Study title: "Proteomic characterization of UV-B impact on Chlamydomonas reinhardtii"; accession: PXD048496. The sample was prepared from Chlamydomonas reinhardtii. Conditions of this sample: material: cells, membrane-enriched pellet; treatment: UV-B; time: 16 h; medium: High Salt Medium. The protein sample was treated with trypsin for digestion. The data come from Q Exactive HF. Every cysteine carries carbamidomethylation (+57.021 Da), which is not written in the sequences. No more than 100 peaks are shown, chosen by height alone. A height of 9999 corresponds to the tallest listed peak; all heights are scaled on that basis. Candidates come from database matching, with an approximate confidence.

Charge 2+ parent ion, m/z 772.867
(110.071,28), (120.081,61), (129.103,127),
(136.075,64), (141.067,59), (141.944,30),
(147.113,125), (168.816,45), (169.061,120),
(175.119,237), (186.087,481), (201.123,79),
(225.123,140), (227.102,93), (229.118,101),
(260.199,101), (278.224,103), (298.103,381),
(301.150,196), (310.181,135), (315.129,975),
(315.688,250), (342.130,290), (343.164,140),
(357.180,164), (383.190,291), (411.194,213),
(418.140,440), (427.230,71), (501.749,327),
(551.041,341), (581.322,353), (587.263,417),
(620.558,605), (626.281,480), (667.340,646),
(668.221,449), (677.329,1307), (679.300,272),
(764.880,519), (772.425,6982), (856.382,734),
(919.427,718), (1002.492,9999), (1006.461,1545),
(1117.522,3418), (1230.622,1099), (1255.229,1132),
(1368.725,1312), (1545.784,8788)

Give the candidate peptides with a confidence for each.
ANELDPEVCEQLK [0.99]

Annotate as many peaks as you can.
1002.49 y8, 1117.52 y9, 677.33 y5, 315.13 b3, 186.09 b2, 418.14 CEQ internal, 298.10 b3-NH3, 501.75 y8++, 342.13 DPE internal, 357.18 NEL internal, 129.10 y1-H2O, 147.11 y1, 169.06 b2-NH3, 229.12 LD internal, 260.20 y2, 227.10 PE internal, 201.12 LD-CO internal

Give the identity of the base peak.
The peak at m/z 1002.492 is assigned to y8, which represents the last 8 residues (PEVCEQLK), charge 1+.

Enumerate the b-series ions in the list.
b2 and b3.

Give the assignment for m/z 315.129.
The peak at m/z 315.129 is assigned to b3, which represents the first 3 residues (ANE), charge 1+.